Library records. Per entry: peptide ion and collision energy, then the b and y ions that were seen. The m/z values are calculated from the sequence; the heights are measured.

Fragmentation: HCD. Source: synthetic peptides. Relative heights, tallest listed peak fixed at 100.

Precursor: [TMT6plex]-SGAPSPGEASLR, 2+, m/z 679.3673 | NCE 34
175.119 46 y1+
288.203 4 y2+
317.202 25 b1+
374.224 22 b2+
375.235 3 y3+
445.261 100 b3+
446.272 55 y4+
542.314 3 b4+
629.346 62 b5+
729.389 20 y7+
783.420 9 b7+
816.421 7 y8+
912.462 36 b8+
913.474 94 y9+
983.500 13 b9+
984.511 11 y10+
1041.532 27 y11+
1070.532 15 b10+
1183.616 13 b11+

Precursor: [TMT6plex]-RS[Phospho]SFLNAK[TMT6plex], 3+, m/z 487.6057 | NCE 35
193.639 14 b1++
277.138 47 b2++
281.182 4 y3++
320.654 10 b3++
376.276 55 y1+
386.271 4 b1+
394.189 41 b4++
411.258 4 y5++
447.313 96 y2+
450.731 33 b5++
507.752 33 b6++
543.271 4 b7++
561.356 100 y3+
674.440 31 y4+
821.508 7 y5+
908.540 12 y6+

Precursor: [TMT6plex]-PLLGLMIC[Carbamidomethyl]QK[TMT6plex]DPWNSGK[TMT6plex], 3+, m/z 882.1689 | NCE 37
327.223 3 b1+
376.276 100 y1+
433.297 16 y2+
440.307 35 b2+
520.329 18 y3+
553.391 24 b3+
610.413 24 b4+
634.372 24 y4+
723.497 23 b5+
759.427 3 y9++
806.988 6 b10++
820.451 19 y5+
839.443 5 y10++
854.537 32 b6+
864.501 39 b11++
917.504 94 y6+
967.621 11 b7+
1032.531 11 y7+
1046.558 8 y14++
1127.652 6 b8+
1255.710 5 b9+
1389.789 10 y8+

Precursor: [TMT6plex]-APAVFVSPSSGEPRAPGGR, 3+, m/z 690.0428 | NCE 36
175.119 10 y1+
301.207 56 b1+
355.706 62 y7++
386.215 11 y4+
398.260 2 b2+
448.738 1 y9++
457.252 10 y5+
469.297 12 b3+
492.254 2 y10++
568.366 36 b4+
584.297 14 y12++
627.813 13 y13++
677.347 10 y14++
710.406 14 y7+
715.434 36 b5+
750.881 18 y15++
800.416 10 y16++
806.438 4 b14++
814.502 15 b6+
835.934 8 y17++
841.957 2 b15++
884.460 100 y18++
896.470 1 y9+
901.534 15 b7+
947.505 9 b18++
983.502 1 y10+
1070.534 1 y11+
1167.587 7 y12+
1254.619 6 y13+
1353.687 3 y14+
1358.715 8 b12+
1500.755 2 y15+

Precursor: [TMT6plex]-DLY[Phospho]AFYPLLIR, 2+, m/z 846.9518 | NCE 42
175.119 82 y1+
288.203 17 y2+
345.197 100 b1+
401.287 16 y3+
458.281 34 b2+
514.371 4 y4+
611.424 38 y5+
701.311 37 b3+
772.348 51 b4+
774.487 16 y6+
919.416 62 b5+
921.556 12 y7+
992.593 13 y8+
1082.480 36 b6+
1235.622 4 y9+
1292.617 2 b8+
1348.707 14 y10+

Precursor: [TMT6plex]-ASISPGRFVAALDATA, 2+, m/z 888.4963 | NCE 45
191.103 15 y2+
301.207 47 b1+
388.239 66 b2+
501.323 40 b3+
523.303 6 b8++
572.837 9 b9++
588.355 100 b4+
608.356 13 b10++
643.875 11 b11++
700.417 6 b12++
742.430 11 b6+
757.930 28 b13++
793.449 2 b14++
898.531 3 b7+
1091.584 2 y11+
1144.668 2 b9+
1188.637 10 y12+
1215.705 9 b10+
1275.669 5 y13+
1286.742 9 b11+
1388.753 2 y14+
1475.785 4 y15+
1514.853 4 b13+

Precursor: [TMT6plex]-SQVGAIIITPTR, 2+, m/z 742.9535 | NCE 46
175.119 44 y1+
276.167 3 y2+
317.202 39 b1+
373.219 22 y3+
445.261 46 b2+
474.267 7 y4+
544.329 15 b3+
587.351 5 y5+
601.351 50 b4+
672.388 100 b5+
700.435 5 y6+
785.472 51 b6+
813.519 3 y7+
884.556 2 y8+
898.556 14 b7+
941.578 7 y9+
1011.640 2 b8+
1040.646 4 y10+
1168.705 2 y11+

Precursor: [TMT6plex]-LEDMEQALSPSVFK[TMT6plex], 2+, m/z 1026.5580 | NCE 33
343.254 31 b1+
376.276 61 y1+
472.297 27 b2+
523.344 57 y2+
587.324 96 b3+
622.413 16 y3+
709.445 8 y4+
718.364 21 b4+
806.497 100 y5+
847.407 44 b5+
893.529 63 y6+
975.465 60 b6+
1006.613 27 y7+
1046.503 69 b7+
1077.651 22 y8+
1159.587 43 b8+
1205.709 10 y9+
1246.619 38 b9+
1334.752 4 y10+
1465.792 11 y11+
1529.772 3 b12+

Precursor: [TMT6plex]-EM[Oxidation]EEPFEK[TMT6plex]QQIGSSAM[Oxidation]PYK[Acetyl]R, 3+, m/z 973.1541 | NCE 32
175.119 100 y1+
345.224 14 y2+
359.213 80 b1+
506.248 13 b2+
508.288 5 y3+
605.341 74 y4+
635.291 25 b3+
747.881 39 b8++
752.376 8 y5+
764.333 61 b4+
811.910 39 b9++
823.413 4 y6+
875.940 70 b10++
890.982 31 y13++
910.445 12 y7+
932.482 69 b11++
955.504 8 y14++
960.992 17 b12++
997.477 7 y8+
1004.509 14 b13++
1008.455 4 b6+
1048.025 9 b14++
1054.499 34 y9+
1077.564 30 y16++
1083.543 20 b15++
1137.497 15 b7+
1142.086 7 y17++
1157.061 14 b16++
1167.583 11 y10+
1206.607 6 y18++
1295.641 13 y11+
1372.172 6 b19++
1423.700 5 y12+

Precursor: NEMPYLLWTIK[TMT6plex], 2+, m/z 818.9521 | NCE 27
244.093 62 b2+
375.133 38 b3+
376.276 54 y1+
489.360 23 y2+
590.407 62 y3+
631.889 62 y8++
697.409 23 y9++
748.333 8 b6+
776.487 100 y4+
861.417 15 b7+
889.571 62 y5+
1002.655 23 y6+
1165.718 8 y7+
1262.771 62 y8+

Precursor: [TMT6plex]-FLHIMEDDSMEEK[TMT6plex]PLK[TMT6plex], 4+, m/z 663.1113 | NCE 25
293.710 8 y3++
314.194 72 b3++
370.736 84 b4++
376.276 32 y1+
436.257 32 b5++
472.339 20 y4++
489.360 4 y2+
490.323 8 b2+
500.778 28 b6++
536.860 24 y5++
558.292 28 b7++
586.413 52 y3+
601.381 40 y6++
615.805 32 b8++
627.382 76 b3+
666.902 32 y7++
675.021 8 y13+++
688.678 56 b13+++
710.418 44 y8++
740.466 12 b4+
767.931 40 y9++
789.362 12 b11++
825.445 48 y10++
853.884 8 b12++
889.966 80 y11++
955.486 100 y12++
1012.028 12 y13++

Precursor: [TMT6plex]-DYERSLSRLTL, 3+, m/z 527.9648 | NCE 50
132.102 17 y1+
233.150 15 y2+
345.197 100 b1+
397.206 18 b4++
440.722 11 b5++
497.264 4 b6++
502.335 2 y4+
508.260 32 b2+
540.780 11 b7++
589.367 13 y5+
619.349 3 y10++
637.303 16 b3+
702.451 4 y6+
789.483 6 y7+
1080.552 2 b7+